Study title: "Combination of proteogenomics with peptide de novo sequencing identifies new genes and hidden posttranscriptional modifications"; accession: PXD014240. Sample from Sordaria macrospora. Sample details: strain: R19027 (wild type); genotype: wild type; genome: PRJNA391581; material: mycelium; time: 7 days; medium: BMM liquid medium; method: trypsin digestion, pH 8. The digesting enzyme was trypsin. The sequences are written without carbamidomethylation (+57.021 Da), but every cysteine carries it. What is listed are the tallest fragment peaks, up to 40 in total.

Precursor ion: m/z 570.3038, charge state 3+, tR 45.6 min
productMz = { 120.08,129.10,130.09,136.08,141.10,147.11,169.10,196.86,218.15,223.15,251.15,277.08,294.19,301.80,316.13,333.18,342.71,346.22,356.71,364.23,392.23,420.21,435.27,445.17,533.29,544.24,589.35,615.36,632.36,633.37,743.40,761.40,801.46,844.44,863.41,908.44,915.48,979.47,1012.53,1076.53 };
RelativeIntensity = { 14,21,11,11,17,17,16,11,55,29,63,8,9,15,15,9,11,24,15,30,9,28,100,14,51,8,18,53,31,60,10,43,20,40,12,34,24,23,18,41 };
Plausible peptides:
- HLIAPTPAM[Oxidation]EVLSDAK, 0.99
Molecular formula: C75H125N19O24S | Error: +1.8 ppm | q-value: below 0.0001 | Protein match: NAD-specific glutamate dehydrogenase (SMACR_01896, A0A8S8ZTD9) | Protein positions: 494-509
Peak assignments: 147.11 = y1, 218.15 = y2, 333.18 = y3, 420.21 = y4, 533.29 = y5, 632.36 = y6, 761.40 = y7, 908.44 = y8, 979.47 = y9, 1076.53 = y10, 251.15 = b2, 364.23 = b3, 435.27 = b4, 633.37 = b6, 801.46 = b8, 129.10 = y1-H2O, 130.09 = y1-NH3, 743.40 = y7-H2O, 844.44 = y8-CH4SO, 915.48 = y9-CH4SO, 1012.53 = y10-CH4SO, 346.22 = b3-H2O, 615.36 = b6-H2O, 356.71 = b7-H2O++, 392.23 = b8-H2O++, 223.15 = a2, 141.10 = int AP-CO, 169.10 = int AP, 277.08 = int M[Oxidation]E, 445.17 = int PAM[Oxidation]E, 544.24 = int PAM[Oxidation]EV